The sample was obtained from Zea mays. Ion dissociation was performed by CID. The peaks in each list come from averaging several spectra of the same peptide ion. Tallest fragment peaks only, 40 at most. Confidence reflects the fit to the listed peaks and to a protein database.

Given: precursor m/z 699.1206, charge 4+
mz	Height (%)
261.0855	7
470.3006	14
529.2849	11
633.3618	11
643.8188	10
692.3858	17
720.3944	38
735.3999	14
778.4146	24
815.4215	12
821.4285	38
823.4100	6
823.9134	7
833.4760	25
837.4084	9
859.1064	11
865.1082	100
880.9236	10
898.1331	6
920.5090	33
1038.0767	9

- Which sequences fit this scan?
  TVMEEEPLRPLVLGGDHSISYPVVR (near certain, 99%)

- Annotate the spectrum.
  261.09	internal-ME
470.30	y4
529.28	y9 2+
633.36	y5
643.82	y12 2+
692.39	y19 3+
720.39	y6
735.40	y20 3+
778.41	y21 3+
821.43	y22 3+
833.48	y7
865.11	y23 3+
898.13	y24 3+
920.51	y8
1038.08	y19 2+

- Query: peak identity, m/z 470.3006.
  The annotation at m/z 470.3006 is y4, which stands for the last 4 residues (PVVR), charge 1+.

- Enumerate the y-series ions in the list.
  y4, y5, y6, y7, y8, y9, y12, y19, y20, y21, y22, y23 and y24.